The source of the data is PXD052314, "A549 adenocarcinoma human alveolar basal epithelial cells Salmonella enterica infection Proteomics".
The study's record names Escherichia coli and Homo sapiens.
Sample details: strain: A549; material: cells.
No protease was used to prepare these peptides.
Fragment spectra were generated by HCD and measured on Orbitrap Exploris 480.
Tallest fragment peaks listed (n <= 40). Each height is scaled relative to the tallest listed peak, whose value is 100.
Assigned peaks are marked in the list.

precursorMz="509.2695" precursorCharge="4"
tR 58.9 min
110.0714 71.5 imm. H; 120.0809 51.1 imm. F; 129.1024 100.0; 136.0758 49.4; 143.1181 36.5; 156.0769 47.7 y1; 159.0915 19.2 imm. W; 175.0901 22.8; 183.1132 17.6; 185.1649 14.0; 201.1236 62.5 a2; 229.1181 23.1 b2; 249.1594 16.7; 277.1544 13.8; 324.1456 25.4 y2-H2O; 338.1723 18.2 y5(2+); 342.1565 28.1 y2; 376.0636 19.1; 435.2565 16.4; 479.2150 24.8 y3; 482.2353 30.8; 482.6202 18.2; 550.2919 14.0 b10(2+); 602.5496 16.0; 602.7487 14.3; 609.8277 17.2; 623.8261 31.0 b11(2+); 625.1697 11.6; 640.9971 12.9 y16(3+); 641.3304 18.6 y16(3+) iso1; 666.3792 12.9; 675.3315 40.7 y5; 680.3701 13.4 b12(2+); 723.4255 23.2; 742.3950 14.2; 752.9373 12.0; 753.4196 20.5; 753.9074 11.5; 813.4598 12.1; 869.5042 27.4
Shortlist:
1. LDDGKVSRVEFLPVHWH (0.99)
Elemental formula: C94H140N26O25
Calculated mass: 2033.0483 Da
Intensity explained: 48%
From protein: SEC23-interacting protein (SEC23IP, Q9Y6Y8)
Protein's organism: Homo sapiens
Neutral mass: 2033.049 Da
Stretches of unproven order: D3-E10, P13-V14